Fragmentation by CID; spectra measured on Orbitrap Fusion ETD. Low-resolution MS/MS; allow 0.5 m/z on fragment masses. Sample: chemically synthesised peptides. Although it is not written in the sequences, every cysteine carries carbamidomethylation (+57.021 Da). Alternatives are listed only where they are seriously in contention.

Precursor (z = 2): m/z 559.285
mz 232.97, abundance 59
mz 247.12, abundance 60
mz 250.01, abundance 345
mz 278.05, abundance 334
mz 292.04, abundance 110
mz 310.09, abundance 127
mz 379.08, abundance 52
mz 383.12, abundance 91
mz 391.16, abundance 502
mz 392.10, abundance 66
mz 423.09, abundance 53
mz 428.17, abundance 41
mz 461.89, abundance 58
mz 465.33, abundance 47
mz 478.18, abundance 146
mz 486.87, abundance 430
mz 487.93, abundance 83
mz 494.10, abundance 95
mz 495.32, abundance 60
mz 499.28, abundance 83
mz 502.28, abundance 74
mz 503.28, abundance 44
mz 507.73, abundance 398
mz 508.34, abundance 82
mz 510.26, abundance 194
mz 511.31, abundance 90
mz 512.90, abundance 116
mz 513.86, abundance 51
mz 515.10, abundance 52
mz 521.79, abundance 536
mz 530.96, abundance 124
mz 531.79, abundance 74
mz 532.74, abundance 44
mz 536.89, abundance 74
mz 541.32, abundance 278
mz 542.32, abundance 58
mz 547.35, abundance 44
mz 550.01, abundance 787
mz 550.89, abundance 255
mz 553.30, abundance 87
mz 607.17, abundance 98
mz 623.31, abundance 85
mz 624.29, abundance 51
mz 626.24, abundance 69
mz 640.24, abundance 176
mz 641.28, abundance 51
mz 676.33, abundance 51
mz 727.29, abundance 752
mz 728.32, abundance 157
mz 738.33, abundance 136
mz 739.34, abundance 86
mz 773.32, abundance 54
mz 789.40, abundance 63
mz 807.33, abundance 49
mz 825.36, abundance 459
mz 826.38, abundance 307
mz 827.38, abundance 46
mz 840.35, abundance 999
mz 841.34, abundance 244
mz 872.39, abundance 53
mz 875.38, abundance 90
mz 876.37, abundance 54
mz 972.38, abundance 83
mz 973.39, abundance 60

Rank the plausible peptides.
NYLSSGLHGLG - high

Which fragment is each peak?
mz,ion
383.12,y4
553.30,y6
640.24,y7
727.29,y8
840.35,y9
502.28,y10^2
278.05,b2
391.16,b3
478.18,b4
872.39,b8
521.79,b10^2
250.01,a2
550.01,precursor-H2O^2
392.10,b3 isotope
641.28,y7 isotope
728.32,y8 isotope
841.34,y9 isotope

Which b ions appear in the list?
b2, b3, b4, b8 and b10.

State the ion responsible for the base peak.
That peak, m/z 840.35, is y9: the last 9 residues (LSSGLHGLG), charge 1+.